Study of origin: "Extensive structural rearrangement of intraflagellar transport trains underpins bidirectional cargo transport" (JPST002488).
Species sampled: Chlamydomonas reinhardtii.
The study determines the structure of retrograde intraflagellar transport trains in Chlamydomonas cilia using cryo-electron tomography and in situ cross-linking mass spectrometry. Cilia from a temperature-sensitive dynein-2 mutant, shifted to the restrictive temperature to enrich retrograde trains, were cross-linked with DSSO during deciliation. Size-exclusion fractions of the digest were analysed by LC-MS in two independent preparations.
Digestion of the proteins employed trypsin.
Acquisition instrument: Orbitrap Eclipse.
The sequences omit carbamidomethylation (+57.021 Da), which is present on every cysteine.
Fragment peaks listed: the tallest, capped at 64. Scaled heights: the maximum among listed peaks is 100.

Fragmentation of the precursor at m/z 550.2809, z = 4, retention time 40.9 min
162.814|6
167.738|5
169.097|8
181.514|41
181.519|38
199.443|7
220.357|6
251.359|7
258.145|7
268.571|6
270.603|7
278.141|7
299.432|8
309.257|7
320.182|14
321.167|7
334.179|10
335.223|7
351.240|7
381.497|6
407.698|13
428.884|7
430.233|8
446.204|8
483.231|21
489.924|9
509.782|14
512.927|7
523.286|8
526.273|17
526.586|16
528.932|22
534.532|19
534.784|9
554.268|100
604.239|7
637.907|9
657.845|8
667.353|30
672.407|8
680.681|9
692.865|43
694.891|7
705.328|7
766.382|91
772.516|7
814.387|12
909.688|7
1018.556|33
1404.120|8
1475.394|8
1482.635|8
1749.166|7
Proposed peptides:
1. DRPNALM(+15.99)AGTHPGVLETFQK (90%)
Modified residues: oxidation on M7
Chemical formula: C95H152N28O30S
Calculated mass: 2197.0950 Da
Share of listed intensity explained: 51%
Cleavages seen: 6 of 19
Peak assignments:
258.15 → y2-NH3
334.18 → b6²⁺
407.70 → b7²⁺
446.20 → internal NALM(+15.99)
483.23 → b4
509.78 → y9²⁺
523.29 → y4
526.27 → a5
554.27 → b5
667.35 → b6
692.87 → y13²⁺
766.38 → y14²⁺
814.39 → b7
1018.56 → y9